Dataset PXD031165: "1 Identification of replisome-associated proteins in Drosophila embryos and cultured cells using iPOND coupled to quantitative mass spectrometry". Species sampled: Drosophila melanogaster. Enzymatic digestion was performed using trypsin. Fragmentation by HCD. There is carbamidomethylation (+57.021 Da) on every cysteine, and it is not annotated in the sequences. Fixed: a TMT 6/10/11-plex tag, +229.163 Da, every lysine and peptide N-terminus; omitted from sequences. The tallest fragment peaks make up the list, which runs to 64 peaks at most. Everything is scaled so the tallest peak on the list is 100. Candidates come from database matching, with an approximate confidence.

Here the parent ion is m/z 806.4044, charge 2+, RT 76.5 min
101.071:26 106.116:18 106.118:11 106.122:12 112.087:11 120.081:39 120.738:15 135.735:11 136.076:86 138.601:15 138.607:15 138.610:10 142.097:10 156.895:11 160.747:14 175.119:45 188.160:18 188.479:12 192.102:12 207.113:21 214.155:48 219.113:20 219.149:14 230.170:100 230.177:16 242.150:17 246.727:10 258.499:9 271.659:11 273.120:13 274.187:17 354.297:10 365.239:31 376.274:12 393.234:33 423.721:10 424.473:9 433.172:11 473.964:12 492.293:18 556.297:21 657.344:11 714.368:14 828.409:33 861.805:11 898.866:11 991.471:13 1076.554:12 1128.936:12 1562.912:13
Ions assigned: 112.087 [imm R-NH3], 120.081 [imm F], 136.076 [imm Y], 175.119 [y1], 230.170 [intact tag], 273.120 [internal TGN], 274.187 [y2], 365.239 [a1], 393.234 [b1], 492.293 [y4], 556.297 [b2], 657.344 [b3], 714.368 [b4], 828.409 [b5], 991.471 [b6]
Ranking:
1. YYTGNYEAFVR - near certain
Molecular formula: C73[13C]4H107N16[15N]O21; Monoisotopic mass: 1610.7932 Da; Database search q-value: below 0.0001; Protein: ATP-binding cassette sub-family F member 2 (Dmel\CG9281, Q9VXR5); Protein positions: 295-305; Residues the ladder does not order: A8-F9